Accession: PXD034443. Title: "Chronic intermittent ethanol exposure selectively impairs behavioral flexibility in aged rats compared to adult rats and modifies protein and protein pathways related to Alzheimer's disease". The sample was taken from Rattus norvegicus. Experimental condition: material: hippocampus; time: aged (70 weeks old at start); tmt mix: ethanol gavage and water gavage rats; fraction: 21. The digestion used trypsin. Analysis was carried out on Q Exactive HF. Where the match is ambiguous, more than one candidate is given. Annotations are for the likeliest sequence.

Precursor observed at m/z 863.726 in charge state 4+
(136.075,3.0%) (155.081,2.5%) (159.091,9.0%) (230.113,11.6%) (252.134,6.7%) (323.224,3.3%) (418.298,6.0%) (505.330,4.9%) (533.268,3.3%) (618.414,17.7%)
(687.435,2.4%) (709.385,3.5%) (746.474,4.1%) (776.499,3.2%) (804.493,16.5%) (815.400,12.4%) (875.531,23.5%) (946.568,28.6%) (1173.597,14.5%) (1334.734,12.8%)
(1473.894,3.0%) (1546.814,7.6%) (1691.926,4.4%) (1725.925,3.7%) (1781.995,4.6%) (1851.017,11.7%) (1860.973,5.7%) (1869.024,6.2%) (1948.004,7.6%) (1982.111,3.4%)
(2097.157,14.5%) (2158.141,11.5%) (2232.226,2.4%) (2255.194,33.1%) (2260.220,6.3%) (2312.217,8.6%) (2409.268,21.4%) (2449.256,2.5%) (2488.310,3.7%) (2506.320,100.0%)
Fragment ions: y5 533.268 | y9 815.400 | y11 +SK(tmtpro) 1334.734 | y13 +PD 1546.814 | y17 1860.973 | y18 +S 1948.004 | y20 +PL 2158.141 | y21 +P 2255.194 | y22 +G 2312.217 | y23 +P 2409.268 | y24 +P 2506.320 | b1 +(tmtpro)-L 418.298 | b2 +S 505.330 | b3 +L 618.414 | b4 +W 804.493 | b5 +A 875.531 | b6 +A 946.568 | y24-H2O 2488.310 | a4 776.499 | PG internal 155.081 | PPG internal 252.134 | immonium W 159.091
Candidate: (tmtpro)-LSLWAAPPGPPLSGGLSPDSK(tmtpro)PGGAPSSSR (confident, 99%)
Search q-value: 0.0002
From protein: Arf-GAP with GTPase, ANK repeat and PH domain-containing protein 2 (Agap2, Q8CGU4)
Residues: 112-141
Taxon: Rattus norvegicus
Neutral mass: 3450.875 Da